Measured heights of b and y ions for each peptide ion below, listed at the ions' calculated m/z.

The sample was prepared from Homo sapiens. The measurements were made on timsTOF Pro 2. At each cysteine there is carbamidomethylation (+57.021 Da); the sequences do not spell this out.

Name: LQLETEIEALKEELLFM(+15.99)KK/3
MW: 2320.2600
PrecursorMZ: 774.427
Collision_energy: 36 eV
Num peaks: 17
242.150 100 b2
355.234 36 b3
484.277 68 b4
569.312 25 y4
591.334 18 y9^2
683.394 9 y11^2
795.480 20 y6
804.457 25 y13^2
919.503 10 y15^2
924.522 9 y7
984.024 39 y16^2
1040.566 69 y17^2
1053.565 11 y8
1104.595 9 y18^2
1181.660 9 y9
1365.781 10 y11
1494.824 18 y12

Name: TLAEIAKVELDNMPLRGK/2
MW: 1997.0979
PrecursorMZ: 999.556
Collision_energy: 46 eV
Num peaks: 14
415.219 90 b4
528.303 97 b5
570.372 97 y5
599.340 40 b6
727.435 100 b7
815.456 40 y7
826.503 21 b8
1043.567 38 y9
1172.609 36 y10
1183.657 64 b11
1271.678 36 y11
1399.773 40 y12
1428.740 60 b13
1470.810 21 y13

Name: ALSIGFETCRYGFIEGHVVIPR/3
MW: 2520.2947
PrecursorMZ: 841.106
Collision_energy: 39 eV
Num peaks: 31
272.160 46 b3
272.172 14 y2
360.729 8 y6^2
385.256 45 y3
389.240 33 y7^2
442.266 58 b5
453.761 30 y8^2
484.324 46 y4
583.393 19 y5
583.838 29 y10^2
678.324 22 b12^2
751.858 42 b13^2
777.473 7 y7
808.401 8 b14^2
819.425 32 b8
851.946 37 y14^2
872.922 29 b15^2
902.470 27 y15^2
906.516 28 y8
966.991 9 y16^2
1019.496 37 b18^2
1019.600 7 y9
1040.525 18 y17^2
1069.030 33 b19^2
1069.036 8 y18^2
1125.572 100 b20^2
1125.578 25 y19^2
1166.668 15 y10
1169.094 28 y20^2
1225.636 17 y21^2
1502.710 17 b13

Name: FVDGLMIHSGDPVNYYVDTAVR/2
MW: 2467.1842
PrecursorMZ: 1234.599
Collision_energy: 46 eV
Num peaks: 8
274.187 36 y2
345.224 90 y3
446.272 71 y4
1000.492 100 b9
1100.537 21 y9
1172.541 16 b11
1468.707 34 y13
1555.739 16 y14

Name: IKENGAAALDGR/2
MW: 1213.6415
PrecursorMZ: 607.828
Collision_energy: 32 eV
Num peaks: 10
232.140 83 y2
242.186 59 b2
371.229 100 b3
531.289 30 y5
602.326 49 y6
673.363 33 y7
684.367 47 b7
730.384 14 y8
844.427 51 y9
973.470 51 y10

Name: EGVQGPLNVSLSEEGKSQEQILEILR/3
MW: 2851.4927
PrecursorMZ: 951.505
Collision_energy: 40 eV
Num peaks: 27
286.140 10 b3
288.203 36 y2
414.198 100 b4
471.220 50 b5
530.330 10 y4
643.414 39 y5
678.896 11 y11^2
756.498 52 y6
771.928 12 y13^2
795.400 20 b8
879.965 20 y15^2
884.556 21 y7
920.458 20 b18^2
980.023 47 y17^2
1013.599 52 y8
1029.557 51 y18^2
1086.579 12 y19^2
1094.584 19 b11
1105.550 70 b21^2
1141.658 39 y9
1143.121 23 y20^2
1191.647 33 y21^2
1220.158 63 y22^2
1228.690 12 y10
1284.187 74 y23^2
1413.806 20 y12
1439.701 21 b14

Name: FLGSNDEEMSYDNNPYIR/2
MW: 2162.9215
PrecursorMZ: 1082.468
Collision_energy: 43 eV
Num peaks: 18
318.181 42 b3
405.213 47 b4
451.266 64 y3
519.256 31 b5
548.319 100 y4
634.283 74 b6
763.326 15 b7
776.405 31 y6
891.432 76 y7
892.368 28 b8
1023.409 34 b9
1054.495 42 y8
1141.527 28 y9
1272.568 62 y10
1273.504 51 b11
1388.531 31 b12
1401.610 34 y11
1616.617 50 b14